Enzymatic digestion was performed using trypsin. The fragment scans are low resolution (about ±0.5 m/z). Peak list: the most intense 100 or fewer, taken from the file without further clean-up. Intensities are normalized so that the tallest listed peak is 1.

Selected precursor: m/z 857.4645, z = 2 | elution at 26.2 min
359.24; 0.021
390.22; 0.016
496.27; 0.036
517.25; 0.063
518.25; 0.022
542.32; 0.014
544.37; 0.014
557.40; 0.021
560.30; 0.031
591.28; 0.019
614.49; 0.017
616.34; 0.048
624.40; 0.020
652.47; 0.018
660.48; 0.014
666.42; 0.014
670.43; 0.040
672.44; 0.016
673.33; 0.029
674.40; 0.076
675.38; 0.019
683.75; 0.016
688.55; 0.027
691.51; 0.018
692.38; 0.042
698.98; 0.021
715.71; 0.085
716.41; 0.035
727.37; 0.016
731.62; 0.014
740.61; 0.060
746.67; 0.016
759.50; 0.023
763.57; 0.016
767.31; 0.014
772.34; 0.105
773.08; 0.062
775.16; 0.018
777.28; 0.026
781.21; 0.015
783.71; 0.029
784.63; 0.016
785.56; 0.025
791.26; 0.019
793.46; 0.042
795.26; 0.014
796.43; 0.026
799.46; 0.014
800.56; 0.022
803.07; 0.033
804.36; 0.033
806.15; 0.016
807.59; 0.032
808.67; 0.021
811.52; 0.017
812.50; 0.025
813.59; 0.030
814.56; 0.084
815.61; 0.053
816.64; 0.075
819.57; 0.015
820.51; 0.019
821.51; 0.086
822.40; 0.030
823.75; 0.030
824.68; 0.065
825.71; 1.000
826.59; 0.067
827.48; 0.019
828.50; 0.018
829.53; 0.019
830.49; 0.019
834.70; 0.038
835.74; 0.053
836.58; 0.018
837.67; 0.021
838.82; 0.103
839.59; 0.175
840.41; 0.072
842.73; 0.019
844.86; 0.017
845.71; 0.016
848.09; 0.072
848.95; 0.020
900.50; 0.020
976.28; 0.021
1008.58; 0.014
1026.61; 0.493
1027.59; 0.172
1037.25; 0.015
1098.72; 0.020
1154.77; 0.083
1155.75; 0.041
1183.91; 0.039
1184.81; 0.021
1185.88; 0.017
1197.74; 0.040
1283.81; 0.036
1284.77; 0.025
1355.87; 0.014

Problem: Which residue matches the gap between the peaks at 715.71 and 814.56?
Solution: The match is valine (V): gap 98.85, residue mass 99.07.

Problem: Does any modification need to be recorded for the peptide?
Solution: Yes, report oxidation on M4.

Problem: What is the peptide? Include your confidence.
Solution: AVLM[Oxidation]EKPDVVVGTPSR
Estimated probability: 99%

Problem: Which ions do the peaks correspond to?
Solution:
359.24 y3
517.25 y5
518.25 y5 isotope
560.30 b5
616.34 y6
670.43 b6-H2O
688.55 b6
715.71 y7
772.34 y14++
785.56 b7
796.43 y8-H2O
814.56 y8
815.61 y8 isotope
900.50 b8
1026.61 y10
1027.59 y10 isotope
1154.77 y11
1155.75 y11 isotope
1197.74 b11
1283.81 y12
1284.77 y12 isotope

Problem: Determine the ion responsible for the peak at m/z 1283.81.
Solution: m/z 1283.81 = y12; the last 12 residues (EKPDVVVGTPSR), charge 1+.

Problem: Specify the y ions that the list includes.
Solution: y3, y5, y6, y7, y8, y10, y11, y12 and y14.

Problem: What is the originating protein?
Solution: Probable ATP-dependent RNA helicase DDX56 (DDX56, Q9NY93), residues 129 to 144.